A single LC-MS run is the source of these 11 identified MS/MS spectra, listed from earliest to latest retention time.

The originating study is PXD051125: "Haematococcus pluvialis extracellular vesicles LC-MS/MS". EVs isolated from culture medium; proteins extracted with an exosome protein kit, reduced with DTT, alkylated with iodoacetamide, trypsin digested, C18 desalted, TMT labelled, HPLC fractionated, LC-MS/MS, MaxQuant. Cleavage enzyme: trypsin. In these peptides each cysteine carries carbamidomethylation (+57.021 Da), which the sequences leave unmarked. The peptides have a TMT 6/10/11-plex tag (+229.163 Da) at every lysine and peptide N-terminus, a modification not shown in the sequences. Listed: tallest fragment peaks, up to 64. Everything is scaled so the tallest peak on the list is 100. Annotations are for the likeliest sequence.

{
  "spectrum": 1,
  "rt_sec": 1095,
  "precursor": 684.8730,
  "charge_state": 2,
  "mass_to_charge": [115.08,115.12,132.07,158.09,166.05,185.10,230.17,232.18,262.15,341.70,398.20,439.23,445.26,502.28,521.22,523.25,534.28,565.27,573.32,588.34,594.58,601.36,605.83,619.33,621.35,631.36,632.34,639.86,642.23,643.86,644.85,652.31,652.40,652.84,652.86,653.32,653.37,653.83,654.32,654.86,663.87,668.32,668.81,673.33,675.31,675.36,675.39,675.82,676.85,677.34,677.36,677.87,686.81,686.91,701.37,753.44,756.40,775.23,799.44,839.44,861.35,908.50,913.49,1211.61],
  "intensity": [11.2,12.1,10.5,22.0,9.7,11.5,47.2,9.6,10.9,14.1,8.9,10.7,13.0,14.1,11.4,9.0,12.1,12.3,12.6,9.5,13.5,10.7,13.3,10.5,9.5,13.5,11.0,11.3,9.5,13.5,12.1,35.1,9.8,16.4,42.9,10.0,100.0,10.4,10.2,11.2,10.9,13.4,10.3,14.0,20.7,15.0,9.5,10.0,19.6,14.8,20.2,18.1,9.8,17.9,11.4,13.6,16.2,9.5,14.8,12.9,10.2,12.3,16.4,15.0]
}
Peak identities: {"158.09": "y1-NH3", "230.17": "intact tag", "445.26": "b3", "502.28": "b4", "573.32": "b5", "701.37": "b6"}
Sequences that fit:
1. AGSGAQLPPDAR 90%
Molecular formula: C55[13C]4H98N17[15N]O19 | Backbone bonds with an ion: 4 of 11 | Order taken from the database: A1-S3, L7-R12

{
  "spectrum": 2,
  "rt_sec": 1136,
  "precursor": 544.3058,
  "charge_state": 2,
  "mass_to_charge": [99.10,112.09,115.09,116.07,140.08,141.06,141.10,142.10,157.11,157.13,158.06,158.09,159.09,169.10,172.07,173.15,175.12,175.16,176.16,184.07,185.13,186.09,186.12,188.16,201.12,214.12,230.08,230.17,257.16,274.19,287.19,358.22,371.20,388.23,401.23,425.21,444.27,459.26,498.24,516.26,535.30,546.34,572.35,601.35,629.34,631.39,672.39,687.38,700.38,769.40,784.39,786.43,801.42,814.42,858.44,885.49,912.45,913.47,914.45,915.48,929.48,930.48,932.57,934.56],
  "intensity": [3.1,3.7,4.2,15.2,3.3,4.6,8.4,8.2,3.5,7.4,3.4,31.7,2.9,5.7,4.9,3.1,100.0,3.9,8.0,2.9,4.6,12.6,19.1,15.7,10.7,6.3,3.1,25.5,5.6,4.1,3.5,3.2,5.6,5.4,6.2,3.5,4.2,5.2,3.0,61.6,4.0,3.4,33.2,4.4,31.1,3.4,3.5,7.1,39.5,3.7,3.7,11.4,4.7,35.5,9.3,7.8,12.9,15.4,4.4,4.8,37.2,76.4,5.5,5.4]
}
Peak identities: {"112.09": "Imm-R-NH3", "157.11": "y1-H2O", "157.13": "LA-CO internal", "158.09": "y1-NH3", "175.12": "y1", "185.13": "LA internal", "186.09": "AN internal", "186.12": "NV-CO internal", "214.12": "NV internal", "230.08": "ND internal", "230.17": "intact tag", "257.16": "y2-NH3", "274.19": "y2", "287.19": "b1", "371.20": "y3-NH3", "388.23": "y3", "401.23": "b2", "459.26": "y4", "498.24": "b3-H2O", "516.26": "b3", "535.30": "precursor-H2O++", "572.35": "y5", "601.35": "a4", "629.34": "b4", "672.39": "a5", "687.38": "y6", "700.38": "b5", "784.39": "y7-NH3", "786.43": "a6", "801.42": "y7", "814.42": "b6"}
Sequences that fit:
1. GNDLANVR 99%
Molecular formula: C42[13C]4H79N14[15N]O15 | Backbone bonds with an ion: 7 of 7 | Order taken from the database: none

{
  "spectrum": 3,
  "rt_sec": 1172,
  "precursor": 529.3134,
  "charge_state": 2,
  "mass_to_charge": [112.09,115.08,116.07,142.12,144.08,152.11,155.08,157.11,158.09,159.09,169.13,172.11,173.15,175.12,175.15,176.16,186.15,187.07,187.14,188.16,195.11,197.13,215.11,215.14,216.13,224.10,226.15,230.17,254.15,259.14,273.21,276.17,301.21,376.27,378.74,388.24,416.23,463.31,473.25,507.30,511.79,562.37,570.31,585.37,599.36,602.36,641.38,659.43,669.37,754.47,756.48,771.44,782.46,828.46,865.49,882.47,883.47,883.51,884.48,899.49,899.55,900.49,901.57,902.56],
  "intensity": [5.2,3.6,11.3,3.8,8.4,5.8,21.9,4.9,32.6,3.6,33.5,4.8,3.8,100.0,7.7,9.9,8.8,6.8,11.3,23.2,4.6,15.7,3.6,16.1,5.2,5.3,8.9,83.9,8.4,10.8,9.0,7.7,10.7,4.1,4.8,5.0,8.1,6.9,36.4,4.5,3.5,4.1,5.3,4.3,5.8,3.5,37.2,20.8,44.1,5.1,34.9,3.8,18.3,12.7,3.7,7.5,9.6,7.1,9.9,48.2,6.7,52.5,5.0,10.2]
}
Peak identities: {"112.09": "Imm-R-NH3", "157.11": "y1-H2O", "158.09": "y1-NH3", "175.12": "y1", "230.17": "intact tag", "254.15": "GPV internal", "259.14": "y2-NH3", "276.17": "y2", "388.24": "a2", "416.23": "b2", "473.25": "b3", "570.31": "b4", "585.37": "y5", "641.38": "a5", "669.37": "b5", "754.47": "a6", "771.44": "y7", "782.46": "b6", "865.49": "b7-H2O", "883.51": "b7"}
Sequences that fit:
1. GEGPVLTR 99%
Molecular formula: C43[13C]4H81N12[15N]O14 | Backbone bonds with an ion: 7 of 7 | Order taken from the database: none

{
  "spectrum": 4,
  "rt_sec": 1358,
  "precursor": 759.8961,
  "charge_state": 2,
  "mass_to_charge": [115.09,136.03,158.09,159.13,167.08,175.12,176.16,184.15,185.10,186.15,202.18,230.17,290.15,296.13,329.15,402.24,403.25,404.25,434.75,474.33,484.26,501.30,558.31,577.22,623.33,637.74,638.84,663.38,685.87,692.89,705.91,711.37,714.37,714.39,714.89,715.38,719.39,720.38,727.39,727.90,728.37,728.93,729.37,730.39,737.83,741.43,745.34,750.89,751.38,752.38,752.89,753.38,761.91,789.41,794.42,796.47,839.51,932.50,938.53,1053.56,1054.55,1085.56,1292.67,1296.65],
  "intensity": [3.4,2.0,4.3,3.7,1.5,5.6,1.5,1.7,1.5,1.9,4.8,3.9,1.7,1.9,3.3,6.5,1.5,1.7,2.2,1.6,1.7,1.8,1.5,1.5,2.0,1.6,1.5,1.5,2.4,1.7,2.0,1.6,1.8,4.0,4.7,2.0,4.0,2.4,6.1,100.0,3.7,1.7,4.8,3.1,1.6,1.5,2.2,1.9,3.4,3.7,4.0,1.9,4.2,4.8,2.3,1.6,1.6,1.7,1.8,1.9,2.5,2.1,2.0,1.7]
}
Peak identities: {"158.09": "y1-NH3", "175.12": "y1", "230.17": "intact tag", "402.24": "y3", "727.90": "precursor-CH4SO++", "730.39": "y7", "750.89": "precursor-H2O++", "751.38": "precursor-NH3++", "789.41": "b5", "1085.56": "y10"}
Sequences that fit:
1. M(+15.99)GNQIAAADLNR 90%
Molecular formula: C59[13C]4H108N19[15N]O21S | Backbone bonds with an ion: 4 of 11 | Order taken from the database: M1-G2, N3-I5, A6-D9, L10-N11

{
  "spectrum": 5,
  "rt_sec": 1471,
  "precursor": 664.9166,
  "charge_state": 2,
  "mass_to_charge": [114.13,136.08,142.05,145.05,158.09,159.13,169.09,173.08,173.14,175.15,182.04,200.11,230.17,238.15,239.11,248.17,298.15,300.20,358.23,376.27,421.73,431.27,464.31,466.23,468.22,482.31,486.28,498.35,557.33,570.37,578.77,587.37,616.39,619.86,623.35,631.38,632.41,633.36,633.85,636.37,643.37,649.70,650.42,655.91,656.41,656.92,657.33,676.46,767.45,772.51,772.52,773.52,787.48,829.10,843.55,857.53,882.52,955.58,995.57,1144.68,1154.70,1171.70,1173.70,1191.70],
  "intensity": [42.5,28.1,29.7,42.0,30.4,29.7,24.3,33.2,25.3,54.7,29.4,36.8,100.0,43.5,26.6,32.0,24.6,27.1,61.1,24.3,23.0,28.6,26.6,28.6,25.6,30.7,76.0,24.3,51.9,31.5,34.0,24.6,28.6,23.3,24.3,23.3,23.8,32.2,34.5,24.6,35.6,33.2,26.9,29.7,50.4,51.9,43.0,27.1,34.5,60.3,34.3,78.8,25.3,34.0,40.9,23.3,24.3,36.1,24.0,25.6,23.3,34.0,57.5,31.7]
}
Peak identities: {"230.17": "intact tag", "358.23": "b1", "376.27": "y1", "486.28": "b2", "557.33": "b3", "636.37": "b4-H2O", "655.91": "precursor-H2O++", "656.41": "precursor-NH3++", "772.51": "y5", "843.55": "y6"}
Sequences that fit:
1. QQAPLVSK 95%
Molecular formula: C54[13C]8H107N13[15N]2O16 | Backbone bonds with an ion: 4 of 7 | Order taken from the database: P4-S7

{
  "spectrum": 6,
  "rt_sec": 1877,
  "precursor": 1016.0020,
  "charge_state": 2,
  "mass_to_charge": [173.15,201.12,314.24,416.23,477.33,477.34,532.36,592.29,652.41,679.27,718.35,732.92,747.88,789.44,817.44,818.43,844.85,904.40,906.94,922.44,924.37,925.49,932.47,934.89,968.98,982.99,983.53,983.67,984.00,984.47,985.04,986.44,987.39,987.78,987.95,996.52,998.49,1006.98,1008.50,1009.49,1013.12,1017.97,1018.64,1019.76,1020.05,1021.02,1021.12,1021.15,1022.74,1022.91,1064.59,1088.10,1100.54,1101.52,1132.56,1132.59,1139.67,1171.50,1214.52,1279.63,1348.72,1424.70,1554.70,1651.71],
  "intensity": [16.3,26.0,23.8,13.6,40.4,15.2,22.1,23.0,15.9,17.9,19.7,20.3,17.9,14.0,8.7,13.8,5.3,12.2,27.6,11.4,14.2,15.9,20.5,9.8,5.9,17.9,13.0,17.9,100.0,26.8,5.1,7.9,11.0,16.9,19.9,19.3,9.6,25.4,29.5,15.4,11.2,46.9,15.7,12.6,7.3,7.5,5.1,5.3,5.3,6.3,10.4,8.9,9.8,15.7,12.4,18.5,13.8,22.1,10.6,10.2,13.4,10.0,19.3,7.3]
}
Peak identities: {"477.33": "y2", "817.44": "b5", "922.44": "y6-CH4SO", "932.47": "b6", "984.00": "precursor-CH4SO++", "986.44": "y6", "1006.98": "precursor-H2O++", "1132.59": "b8", "1279.63": "b9", "1554.70": "b11"}
Sequences that fit:
1. TCQVVDLSM(+15.99)CDTK 90%
Molecular formula: C77[13C]8H145N19[15N]2O29S3 | Backbone bonds with an ion: 6 of 12 | Order taken from the database: T1-V5, C10-D11, T12-K13

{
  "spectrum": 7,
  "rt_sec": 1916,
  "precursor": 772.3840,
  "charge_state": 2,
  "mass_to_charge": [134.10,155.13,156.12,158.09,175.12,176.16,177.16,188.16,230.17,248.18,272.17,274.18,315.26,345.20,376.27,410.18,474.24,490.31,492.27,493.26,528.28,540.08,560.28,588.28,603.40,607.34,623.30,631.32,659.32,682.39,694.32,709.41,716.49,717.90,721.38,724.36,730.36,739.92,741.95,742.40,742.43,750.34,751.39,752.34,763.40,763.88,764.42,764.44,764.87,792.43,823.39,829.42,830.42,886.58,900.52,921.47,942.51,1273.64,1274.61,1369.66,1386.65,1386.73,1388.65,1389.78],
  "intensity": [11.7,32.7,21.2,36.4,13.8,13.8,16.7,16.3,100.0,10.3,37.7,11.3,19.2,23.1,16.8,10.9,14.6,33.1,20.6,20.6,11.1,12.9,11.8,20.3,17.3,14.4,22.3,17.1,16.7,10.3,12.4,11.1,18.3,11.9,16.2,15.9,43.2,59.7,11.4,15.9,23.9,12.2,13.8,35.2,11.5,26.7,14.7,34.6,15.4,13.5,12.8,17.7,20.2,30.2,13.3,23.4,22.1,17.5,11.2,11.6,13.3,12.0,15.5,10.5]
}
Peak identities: {"230.17": "intact tag", "345.20": "b1", "376.27": "y1", "492.27": "b2", "607.34": "y3", "623.30": "b3", "721.38": "y4", "724.36": "a4", "752.34": "b4", "763.88": "precursor-NH3++", "792.43": "y5", "823.39": "b5", "921.47": "y6"}
Sequences that fit:
1. DFMEANCAK 99%
Molecular formula: C60[13C]8H108N14[15N]2O20S2 | Backbone bonds with an ion: 7 of 8 | Order taken from the database: C7-A8

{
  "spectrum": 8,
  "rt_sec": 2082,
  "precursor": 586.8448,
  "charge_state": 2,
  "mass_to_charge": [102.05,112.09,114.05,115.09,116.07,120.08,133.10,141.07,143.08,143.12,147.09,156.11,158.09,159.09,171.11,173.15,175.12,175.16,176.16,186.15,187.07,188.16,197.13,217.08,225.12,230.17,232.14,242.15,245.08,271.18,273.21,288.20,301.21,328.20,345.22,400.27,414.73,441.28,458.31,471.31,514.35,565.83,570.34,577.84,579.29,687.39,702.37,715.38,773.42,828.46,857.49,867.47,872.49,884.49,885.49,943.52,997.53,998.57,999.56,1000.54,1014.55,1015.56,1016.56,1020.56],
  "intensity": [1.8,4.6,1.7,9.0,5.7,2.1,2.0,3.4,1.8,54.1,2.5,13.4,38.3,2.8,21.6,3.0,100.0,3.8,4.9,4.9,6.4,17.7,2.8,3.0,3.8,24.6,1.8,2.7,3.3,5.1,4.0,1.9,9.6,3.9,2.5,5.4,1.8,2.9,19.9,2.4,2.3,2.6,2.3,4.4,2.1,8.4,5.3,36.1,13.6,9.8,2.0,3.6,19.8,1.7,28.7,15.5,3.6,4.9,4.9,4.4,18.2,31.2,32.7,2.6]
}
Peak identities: {"102.05": "Imm-E", "112.09": "Imm-R-NH3", "143.12": "VA-CO internal", "158.09": "y1-NH3", "159.09": "y1-NH3 M+1", "171.11": "VA internal", "175.12": "y1", "187.07": "AD internal", "217.08": "DE-CO internal", "230.17": "intact tag", "245.08": "DE internal", "271.18": "y2-NH3", "273.21": "a1", "288.20": "y2", "301.21": "b1", "328.20": "y3-NH3", "345.22": "y3", "400.27": "b2", "441.28": "y4-NH3", "458.31": "y4", "471.31": "b3", "577.84": "precursor-H2O++", "687.39": "a5", "702.37": "y6", "715.38": "b5", "773.42": "y7", "828.46": "b6", "857.49": "a7", "867.47": "b7-H2O", "872.49": "y8", "885.49": "b7", "998.57": "b8"}
Sequences that fit:
1. AVADELGIR 99%
Molecular formula: C48[13C]4H90N13[15N]O16 | Backbone bonds with an ion: 7 of 8 | Order taken from the database: D4-E5

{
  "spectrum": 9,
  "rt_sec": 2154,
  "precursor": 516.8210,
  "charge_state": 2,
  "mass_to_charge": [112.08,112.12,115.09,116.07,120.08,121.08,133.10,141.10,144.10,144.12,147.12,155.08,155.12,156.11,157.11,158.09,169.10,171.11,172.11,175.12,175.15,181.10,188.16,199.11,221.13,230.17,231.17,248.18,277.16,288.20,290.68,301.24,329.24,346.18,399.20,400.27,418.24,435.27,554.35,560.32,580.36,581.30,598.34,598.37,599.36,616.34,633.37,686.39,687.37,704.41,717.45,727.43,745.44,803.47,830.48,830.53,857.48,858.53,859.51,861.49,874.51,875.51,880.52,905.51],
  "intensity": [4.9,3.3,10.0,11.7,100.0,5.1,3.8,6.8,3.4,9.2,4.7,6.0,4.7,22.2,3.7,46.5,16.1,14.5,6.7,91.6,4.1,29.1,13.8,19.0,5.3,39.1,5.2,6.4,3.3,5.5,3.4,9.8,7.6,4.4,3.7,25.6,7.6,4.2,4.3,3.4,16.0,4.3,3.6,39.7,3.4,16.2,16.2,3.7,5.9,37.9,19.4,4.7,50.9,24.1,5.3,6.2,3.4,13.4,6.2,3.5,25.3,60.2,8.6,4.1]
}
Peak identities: {"120.08": "Imm-F", "121.08": "Imm-F M+1", "141.10": "AP-CO internal", "157.11": "y1-H2O", "158.09": "y1-NH3", "169.10": "AP internal", "171.11": "PT-CO internal", "175.12": "y1", "181.10": "PT-H2O internal", "199.11": "PT internal", "230.17": "intact tag", "288.20": "y2", "301.24": "a1", "329.24": "b1", "346.18": "PTF internal", "400.27": "b2", "418.24": "y3-NH3", "435.27": "y3", "580.36": "b4-H2O", "598.37": "b4", "616.34": "y5-NH3", "633.37": "y5", "686.39": "y6-H2O", "687.37": "y6-NH3", "704.41": "y6", "717.45": "a5", "727.43": "b5-H2O", "745.44": "b5", "830.53": "a6", "858.53": "b6"}
Sequences that fit:
1. VAPTFLR 95%
Molecular formula: C46[13C]4H82N11[15N]O11 | Backbone bonds with an ion: 5 of 6 | Order taken from the database: P3-T4

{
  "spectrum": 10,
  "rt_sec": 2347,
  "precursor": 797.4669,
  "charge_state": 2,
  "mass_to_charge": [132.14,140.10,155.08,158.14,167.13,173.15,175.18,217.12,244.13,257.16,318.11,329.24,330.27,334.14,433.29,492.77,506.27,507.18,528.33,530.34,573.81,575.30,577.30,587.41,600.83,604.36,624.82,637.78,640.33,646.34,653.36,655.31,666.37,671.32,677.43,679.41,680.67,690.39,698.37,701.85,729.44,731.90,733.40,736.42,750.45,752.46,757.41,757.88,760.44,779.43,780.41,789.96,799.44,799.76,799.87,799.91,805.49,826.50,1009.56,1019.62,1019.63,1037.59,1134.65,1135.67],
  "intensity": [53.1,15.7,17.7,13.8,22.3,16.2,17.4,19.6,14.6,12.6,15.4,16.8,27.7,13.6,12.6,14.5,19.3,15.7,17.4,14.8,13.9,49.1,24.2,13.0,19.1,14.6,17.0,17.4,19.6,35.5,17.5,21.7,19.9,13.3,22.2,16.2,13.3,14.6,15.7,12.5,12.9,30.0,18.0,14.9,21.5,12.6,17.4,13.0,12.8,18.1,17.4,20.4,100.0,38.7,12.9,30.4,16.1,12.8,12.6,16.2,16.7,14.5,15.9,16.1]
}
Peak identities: {"329.24": "b1", "575.30": "b3", "646.34": "b4", "679.41": "y4", "750.45": "y5", "1019.63": "y8", "1134.65": "y9"}
Sequences that fit:
1. VMDAVVATTTK 90%
Molecular formula: C64[13C]8H126N14[15N]2O21S | Backbone bonds with an ion: 6 of 10 | Order taken from the database: T8-K11

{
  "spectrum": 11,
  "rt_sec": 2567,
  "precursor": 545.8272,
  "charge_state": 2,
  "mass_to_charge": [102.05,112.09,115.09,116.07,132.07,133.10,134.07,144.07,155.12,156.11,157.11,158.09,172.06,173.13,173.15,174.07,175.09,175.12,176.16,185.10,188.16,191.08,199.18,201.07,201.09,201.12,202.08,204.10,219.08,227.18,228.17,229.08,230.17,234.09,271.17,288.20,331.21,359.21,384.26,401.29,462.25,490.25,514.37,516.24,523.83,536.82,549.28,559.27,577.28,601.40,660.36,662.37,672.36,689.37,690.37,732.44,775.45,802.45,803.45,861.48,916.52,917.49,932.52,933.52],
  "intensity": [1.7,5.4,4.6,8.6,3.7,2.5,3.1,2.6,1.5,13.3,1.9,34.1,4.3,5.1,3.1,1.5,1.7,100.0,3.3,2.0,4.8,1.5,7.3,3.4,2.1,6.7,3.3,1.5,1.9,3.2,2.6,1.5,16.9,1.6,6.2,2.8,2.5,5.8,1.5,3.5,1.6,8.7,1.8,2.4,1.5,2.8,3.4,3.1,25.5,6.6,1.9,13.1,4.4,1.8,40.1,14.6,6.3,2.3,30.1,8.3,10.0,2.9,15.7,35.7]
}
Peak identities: {"102.05": "Imm-E", "112.09": "Imm-R-NH3", "157.11": "y1-H2O", "158.09": "y1-NH3", "173.13": "SL-CO internal", "175.12": "y1", "191.08": "MS-CO internal", "201.07": "MS-H2O internal", "201.12": "SL internal", "219.08": "MS internal", "230.17": "intact tag", "271.17": "y2-NH3", "288.20": "y2", "331.21": "a1", "359.21": "b1", "384.26": "y3-NH3", "401.29": "y3", "462.25": "a2", "490.25": "b2", "514.37": "y4", "536.82": "precursor-H2O++", "549.28": "a3", "559.27": "b3-H2O", "577.28": "b3", "601.40": "y5", "662.37": "a4", "672.36": "b4-H2O", "690.37": "b4", "732.44": "y6", "775.45": "a5", "803.45": "b5"}
Sequences that fit:
1. EMSLLLR 99%
Molecular formula: C45[13C]4H88N11[15N]O13S | Backbone bonds with an ion: 6 of 6 | Order taken from the database: none